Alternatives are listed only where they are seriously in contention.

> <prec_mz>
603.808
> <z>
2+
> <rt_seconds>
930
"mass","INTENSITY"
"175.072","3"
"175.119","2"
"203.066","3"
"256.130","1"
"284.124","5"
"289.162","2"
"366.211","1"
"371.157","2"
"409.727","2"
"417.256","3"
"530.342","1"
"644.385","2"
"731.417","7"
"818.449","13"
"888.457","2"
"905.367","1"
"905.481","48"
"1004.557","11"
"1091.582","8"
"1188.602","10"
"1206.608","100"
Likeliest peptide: DSVSSSNIKNR (confident, 99%)
Modified residues: none
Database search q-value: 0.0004
Order not shown by the fragments: none
Peak assignments: 175.072: a2 | 175.119: y1 | 203.066: b2 | 284.124: b3-H2O | 289.162: y2 | 366.211: y6^2+ | 371.157: b4-H2O | 409.727: y7^2+ | 417.256: y3 | 530.342: y4 | 644.385: y5 | 731.417: y6 | 818.449: y7 | 888.457: y8-NH3 | 905.481: y8 | 1004.557: y9 | 1091.582: y10 | 1206.608: precursor

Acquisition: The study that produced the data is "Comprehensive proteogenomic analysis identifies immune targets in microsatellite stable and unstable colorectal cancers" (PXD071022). The material is from Homo sapiens. Sample conditions: material: primary tumor tissue (colon); clinical group: colorectal adenocarcinoma; extract: HLA class I peptides (W6/32 immunoprecipitation). A protease was not used on the sample before the peptides were measured. Measurements were performed with Orbitrap Ascend as the instrument.